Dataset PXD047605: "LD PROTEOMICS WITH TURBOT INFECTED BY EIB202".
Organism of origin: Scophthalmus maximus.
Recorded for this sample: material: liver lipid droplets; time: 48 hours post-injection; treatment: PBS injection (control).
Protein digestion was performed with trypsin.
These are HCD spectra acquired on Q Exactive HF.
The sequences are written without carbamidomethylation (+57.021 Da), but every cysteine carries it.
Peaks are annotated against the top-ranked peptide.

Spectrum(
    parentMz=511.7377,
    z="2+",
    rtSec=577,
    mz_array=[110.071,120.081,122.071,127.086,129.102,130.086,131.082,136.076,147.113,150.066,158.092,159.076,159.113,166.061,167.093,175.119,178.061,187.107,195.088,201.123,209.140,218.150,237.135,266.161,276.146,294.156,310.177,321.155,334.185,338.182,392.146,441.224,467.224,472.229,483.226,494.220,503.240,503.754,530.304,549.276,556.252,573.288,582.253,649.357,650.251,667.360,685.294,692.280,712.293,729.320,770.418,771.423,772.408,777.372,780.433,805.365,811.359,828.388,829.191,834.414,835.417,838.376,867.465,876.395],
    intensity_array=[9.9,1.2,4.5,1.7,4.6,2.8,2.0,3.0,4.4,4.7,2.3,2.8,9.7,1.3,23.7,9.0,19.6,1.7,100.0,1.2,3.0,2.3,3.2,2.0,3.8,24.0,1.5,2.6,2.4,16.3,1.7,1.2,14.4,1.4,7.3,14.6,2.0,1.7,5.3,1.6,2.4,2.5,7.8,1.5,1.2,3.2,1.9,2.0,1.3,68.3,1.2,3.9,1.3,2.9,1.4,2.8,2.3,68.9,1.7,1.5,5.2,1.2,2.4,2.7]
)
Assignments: 175.119 (y1 +R) | 338.182 (y2 +Y) | 467.224 (y3 +E) | 582.253 (y4 +D) | 729.320 (y5 +F) | 828.388 (y6 +V) | 483.226 (y7^2 +H) | 195.088 (b2 +GH) | 294.156 (b3 +V) | 441.224 (b4 +F) | 556.252 (b5 +D) | 685.294 (b6 +E) | 158.092 (y1-17) | 321.155 (y2-17) | 712.293 (y5-17) | 811.359 (y6-17) | 276.146 (b3-18) | 167.093 (a2) | 266.161 (a3) | 209.140 (int HV-28) | 237.135 (int HV) | 392.146 (int FDE) | 110.071 (imm. H) | 120.081 (imm. F) | 136.076 (imm. Y)
Suggested sequence: GHVFDEYR
Probability: 99%
Modifications: none
Share of listed intensity explained: 74%
Precursor neutral mass: 1021.461 Da
Residues the ladder does not order: none